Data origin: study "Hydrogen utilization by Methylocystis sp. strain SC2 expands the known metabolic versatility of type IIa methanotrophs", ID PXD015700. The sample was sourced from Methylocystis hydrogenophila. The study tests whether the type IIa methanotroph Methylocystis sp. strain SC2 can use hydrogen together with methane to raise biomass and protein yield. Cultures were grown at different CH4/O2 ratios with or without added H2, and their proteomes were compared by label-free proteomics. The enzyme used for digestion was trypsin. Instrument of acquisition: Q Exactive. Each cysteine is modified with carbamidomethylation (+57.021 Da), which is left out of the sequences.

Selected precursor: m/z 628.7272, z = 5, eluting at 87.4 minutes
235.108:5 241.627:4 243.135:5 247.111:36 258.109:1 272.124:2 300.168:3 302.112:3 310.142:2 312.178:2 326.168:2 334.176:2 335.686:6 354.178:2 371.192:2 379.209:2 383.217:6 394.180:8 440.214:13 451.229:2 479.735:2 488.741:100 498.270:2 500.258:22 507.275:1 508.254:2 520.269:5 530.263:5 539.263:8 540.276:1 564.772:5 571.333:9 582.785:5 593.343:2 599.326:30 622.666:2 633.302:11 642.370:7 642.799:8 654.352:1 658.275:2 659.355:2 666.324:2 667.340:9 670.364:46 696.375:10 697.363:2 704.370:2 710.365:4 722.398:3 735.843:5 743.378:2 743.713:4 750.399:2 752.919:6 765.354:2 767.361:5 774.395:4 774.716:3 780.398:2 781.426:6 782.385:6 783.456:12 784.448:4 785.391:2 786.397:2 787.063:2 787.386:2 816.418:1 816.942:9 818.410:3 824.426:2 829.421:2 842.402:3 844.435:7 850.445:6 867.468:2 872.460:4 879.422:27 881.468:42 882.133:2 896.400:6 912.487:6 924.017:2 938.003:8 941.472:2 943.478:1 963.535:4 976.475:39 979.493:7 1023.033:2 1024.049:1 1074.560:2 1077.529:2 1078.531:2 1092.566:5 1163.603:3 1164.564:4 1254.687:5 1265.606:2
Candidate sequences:
1) RGQTGVALETLQHIGAEITSTPPDFHAHR (prob. 99%)
Mods: none; Chemical formula: C136H215N43O43; Calculated mass: 3138.5959 Da; Intensity explained: 75%; Bond coverage: 22 of 28; Stretches of unproven order: R1-G5, L11-Q12, H28-R29
Assignments: b5-18^2 (241.627); internal LE (243.135); internal GAE (258.109); b6^2 (300.168); internal PPD (310.142); y2 (312.178); y8^3 (326.168); y5^2 (334.176); b7^2 (335.686); internal IGAE (371.192); internal LQH (379.209); y3 (383.217); y7^2 (440.214); y8-18^2 (479.735); y8^2 (488.741); b10-18^2 (498.270); b5 (500.258); b10^2 (507.275); y4 (520.269); y9-18^2 (530.263); y9^2 (539.263); a6 (571.333); y10^2 (582.785); b6 (599.326); y11^2 (633.302); a7 (642.370); b19^3 (659.355); y5 (667.340); b7 (670.364); b13^2 (696.375); y20^3 (743.378); y20^3 13C (743.713); b14^2 (752.919); y6-17 (765.354); b15^2 (781.426); y6 (782.385); b8 (783.456); y21^3 (786.397); b16^2 (816.942); y15^2 (818.410); b17-18^2 (872.460); y7 (879.422); b17^2 (881.468); b9 (912.487); b18^2 (938.003); y17^2 (943.478); y8 (976.475); b20-18^2 (1023.033); y9 (1077.529); y9 13C (1078.531); y10 (1164.564); b12 (1254.687); y11 (1265.606)